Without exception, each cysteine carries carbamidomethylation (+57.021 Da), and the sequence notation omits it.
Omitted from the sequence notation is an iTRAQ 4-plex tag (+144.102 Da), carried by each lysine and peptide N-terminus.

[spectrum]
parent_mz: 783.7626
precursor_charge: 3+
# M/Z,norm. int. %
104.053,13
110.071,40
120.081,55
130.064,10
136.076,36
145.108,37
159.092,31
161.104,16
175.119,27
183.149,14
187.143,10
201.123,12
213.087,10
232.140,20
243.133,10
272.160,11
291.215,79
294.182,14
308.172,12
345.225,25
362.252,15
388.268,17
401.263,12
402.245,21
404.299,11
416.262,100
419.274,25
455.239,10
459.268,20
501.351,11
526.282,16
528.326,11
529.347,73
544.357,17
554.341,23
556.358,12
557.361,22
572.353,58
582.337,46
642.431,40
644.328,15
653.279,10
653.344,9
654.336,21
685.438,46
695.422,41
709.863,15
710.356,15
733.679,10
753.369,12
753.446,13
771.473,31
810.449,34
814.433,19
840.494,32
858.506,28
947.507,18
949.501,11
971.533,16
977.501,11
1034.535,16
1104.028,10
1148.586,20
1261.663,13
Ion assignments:
- 416.262: b3
- 291.215: y1
- 529.347: b4
- 582.337: y3
- 695.422: y4
- 110.071: immonium H
- 642.431: b5
- 145.108: whole tag
- 136.076: immonium Y
- 810.449: y5
- 840.494: b7-H2O
- 771.473: b6
- 858.506: b7
- 345.225: b2
- 419.274: y2
- 402.245: y2-NH3
- 1148.586: y8
- 232.140: b1
- 947.507: y6
- 388.268: a3
- 971.533: b8-H2O
- 1034.535: y7
- 1261.663: y9
- 104.053: immonium M
- 401.263: y2-H2O
- 501.351: a4
- 243.133: internal-LE
Possible peptides:
1) SLAILESMVLNSHDLYQK (prob. 99%)
Modifications: only the fixed ones | Molecular formula: C99[13C]6H173N25[15N]2O31S | Calculated mass: 2348.2654 Da | Explained intensity: 57% | Backbone bonds with an ion: 16 of 17 | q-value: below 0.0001 | Protein match: Engulfment and cell motility protein 1 (Elmo1, Q8BPU7) | Residues: 201-218 | Species: Mus musculus | Neutral mass: 2348.266 Da

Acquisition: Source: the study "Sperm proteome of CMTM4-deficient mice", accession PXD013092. Source species: Mus musculus. Recorded for this sample: material: sperm; itraq mix: Cmtm4 knockout and wild type. Proteins were digested with trypsin. Instrument | Q Exactive.